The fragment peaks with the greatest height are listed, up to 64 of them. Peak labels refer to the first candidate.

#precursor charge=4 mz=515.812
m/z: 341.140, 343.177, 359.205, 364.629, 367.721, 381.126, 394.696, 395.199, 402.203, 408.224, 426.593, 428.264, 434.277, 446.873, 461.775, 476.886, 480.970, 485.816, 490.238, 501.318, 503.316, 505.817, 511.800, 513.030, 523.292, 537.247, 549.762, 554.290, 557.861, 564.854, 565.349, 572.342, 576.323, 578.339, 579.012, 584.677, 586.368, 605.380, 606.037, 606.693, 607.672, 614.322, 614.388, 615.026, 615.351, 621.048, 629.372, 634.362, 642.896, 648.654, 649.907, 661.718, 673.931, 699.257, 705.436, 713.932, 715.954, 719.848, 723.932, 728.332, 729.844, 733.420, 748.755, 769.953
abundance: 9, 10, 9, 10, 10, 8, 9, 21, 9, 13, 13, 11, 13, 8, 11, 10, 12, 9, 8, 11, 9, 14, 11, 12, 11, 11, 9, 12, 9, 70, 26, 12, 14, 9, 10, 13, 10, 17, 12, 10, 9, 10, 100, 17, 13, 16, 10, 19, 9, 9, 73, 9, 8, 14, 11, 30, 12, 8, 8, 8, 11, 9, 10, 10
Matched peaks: 485.816 [y8++]; 564.854 [y10++ +TG]; 614.388 [y11++ +V]; 649.907 [y12++ +A]; 713.932 [y13++ +Q]; 634.362 [b6+]; 615.026 [b17+++]; 505.817 [y9-NH3++]; 605.380 [y11-H2O++]; 408.224 [b8-H2O++]
Likeliest peptide: SIKTGFQAVTGKRAQLRAK [90%]
PTMs: none; Chemical formula: C90H158N30O25; Calculated mass: 2059.2014 Da; Explained intensity: 38%; Backbone bonds with an ion: 6 of 18; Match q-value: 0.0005; Protein match: Eukaryotic translation initiation factor 2 subunit 2 (Eif2s2, Q99L45); Protein's organism: Mus musculus

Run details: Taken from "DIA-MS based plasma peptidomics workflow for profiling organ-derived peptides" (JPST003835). The sample originates from Mus musculus. No protease digestion was performed before the peptides were measured. The instrument used was timsTOF HT.